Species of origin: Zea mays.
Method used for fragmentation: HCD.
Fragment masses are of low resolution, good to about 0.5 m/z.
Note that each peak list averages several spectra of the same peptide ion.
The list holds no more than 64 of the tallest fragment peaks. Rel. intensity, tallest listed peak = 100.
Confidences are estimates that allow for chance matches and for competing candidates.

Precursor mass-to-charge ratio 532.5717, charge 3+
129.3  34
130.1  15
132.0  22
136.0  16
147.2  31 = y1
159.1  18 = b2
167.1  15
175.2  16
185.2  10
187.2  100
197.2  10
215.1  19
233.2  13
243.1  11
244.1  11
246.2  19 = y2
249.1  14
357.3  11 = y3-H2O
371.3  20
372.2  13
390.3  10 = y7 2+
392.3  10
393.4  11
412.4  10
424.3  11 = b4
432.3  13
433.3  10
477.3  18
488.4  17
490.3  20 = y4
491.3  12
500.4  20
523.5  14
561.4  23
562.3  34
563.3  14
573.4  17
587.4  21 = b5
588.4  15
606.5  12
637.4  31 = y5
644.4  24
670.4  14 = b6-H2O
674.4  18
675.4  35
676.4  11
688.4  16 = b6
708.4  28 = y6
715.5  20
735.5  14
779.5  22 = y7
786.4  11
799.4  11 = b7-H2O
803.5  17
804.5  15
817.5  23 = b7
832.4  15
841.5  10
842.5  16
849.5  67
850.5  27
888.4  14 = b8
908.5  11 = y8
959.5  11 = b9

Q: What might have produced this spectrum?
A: SAQHYTEAAM(+15.99)DEVK [confident, 99%]

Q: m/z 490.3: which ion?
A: mz=490.3; ion=y4; description=the last 4 residues (DEVK), charge 1+

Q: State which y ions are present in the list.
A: y1, y2, y4, y5, y6, y7 and y8.